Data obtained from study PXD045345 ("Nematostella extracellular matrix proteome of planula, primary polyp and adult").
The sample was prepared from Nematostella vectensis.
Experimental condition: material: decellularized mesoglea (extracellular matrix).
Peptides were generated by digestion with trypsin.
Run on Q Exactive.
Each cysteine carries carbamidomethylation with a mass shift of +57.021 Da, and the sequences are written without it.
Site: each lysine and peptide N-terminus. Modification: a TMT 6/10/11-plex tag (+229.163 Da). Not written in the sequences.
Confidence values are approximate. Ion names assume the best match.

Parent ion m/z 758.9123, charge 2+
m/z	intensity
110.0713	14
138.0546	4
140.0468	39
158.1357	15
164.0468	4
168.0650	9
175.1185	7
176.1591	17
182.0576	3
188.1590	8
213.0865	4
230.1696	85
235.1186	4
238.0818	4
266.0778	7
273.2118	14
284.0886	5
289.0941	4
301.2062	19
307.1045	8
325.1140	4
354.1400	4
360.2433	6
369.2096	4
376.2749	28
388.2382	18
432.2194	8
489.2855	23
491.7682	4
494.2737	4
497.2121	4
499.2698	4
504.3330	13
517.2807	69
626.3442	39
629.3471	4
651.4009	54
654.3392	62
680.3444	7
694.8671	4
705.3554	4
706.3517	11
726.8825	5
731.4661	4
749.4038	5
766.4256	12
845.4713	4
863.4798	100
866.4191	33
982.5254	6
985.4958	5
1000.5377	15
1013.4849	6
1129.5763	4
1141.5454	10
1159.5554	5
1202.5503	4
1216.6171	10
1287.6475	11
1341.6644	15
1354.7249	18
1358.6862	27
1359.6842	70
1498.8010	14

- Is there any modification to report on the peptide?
  Nope.

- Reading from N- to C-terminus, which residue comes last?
  K, lysine.

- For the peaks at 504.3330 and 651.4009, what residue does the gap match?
  Observed difference: 147.0679. Matching residue: phenylalanine (F). Residue mass: 147.0684.

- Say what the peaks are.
  376.2749 y1; 504.3330 y2; 651.4009 y3; 766.4256 y4; 863.4798 y5; 1000.5377 y6; 1129.5763 y7; 1216.6171 y8; 301.2062 b1; 388.2382 b2; 517.2807 b3; 654.3392 b4; 866.4191 b6; 1013.4849 b7; 1141.5454 b8; 749.4038 y4-NH3; 845.4713 y5-H2O; 982.5254 y6-H2O; 491.7682 y6-H2O++; 499.2698 b3-H2O; 273.2118 a1; 360.2433 a2; 489.2855 a3; 626.3442 a4; 985.4958 a7; 213.0865 int(PD); 235.1186 int(HP); 354.1400 int(SEH); 497.2121 int(HPDF); 110.0713 Imm-H; 230.1696 intact tag

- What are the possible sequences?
  1. ASEHPDFQK	99%

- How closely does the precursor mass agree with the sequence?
  Referenced to the computed m/z of 758.9116, the error is +0.9 ppm.

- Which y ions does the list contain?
  y1, y2, y3, y4, y5, y6, y7 and y8.

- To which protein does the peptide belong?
  Three-domain arginine kinase (I0FXI8), residues 1014 to 1022; the same sequence is also encoded elsewhere (other genes: 3).